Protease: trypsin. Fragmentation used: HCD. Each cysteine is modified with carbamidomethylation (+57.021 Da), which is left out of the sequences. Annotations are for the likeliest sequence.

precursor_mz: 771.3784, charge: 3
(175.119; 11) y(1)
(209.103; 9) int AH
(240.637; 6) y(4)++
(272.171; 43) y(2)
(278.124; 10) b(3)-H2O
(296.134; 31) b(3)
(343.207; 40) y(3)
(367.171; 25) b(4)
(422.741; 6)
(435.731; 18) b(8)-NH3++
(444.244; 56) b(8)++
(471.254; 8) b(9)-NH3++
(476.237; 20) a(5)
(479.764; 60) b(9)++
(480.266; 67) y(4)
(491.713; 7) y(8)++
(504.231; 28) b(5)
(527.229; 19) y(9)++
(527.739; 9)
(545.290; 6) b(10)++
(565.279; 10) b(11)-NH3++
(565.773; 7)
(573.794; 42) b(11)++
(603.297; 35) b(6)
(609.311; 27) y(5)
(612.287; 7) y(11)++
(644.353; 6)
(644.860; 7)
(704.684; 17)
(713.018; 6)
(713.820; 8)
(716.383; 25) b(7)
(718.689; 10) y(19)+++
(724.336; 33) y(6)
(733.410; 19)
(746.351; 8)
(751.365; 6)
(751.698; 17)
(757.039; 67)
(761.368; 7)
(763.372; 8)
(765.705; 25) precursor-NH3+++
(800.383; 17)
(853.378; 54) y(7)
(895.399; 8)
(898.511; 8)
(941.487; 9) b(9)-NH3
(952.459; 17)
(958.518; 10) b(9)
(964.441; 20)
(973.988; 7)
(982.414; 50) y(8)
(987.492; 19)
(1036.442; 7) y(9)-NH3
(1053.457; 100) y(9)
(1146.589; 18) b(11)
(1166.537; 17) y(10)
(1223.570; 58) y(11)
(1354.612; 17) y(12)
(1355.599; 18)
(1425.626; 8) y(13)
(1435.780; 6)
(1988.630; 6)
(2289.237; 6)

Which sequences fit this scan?
1. SAHAHVLK[Carbamyl]AMGLAEEDEHAPR	99%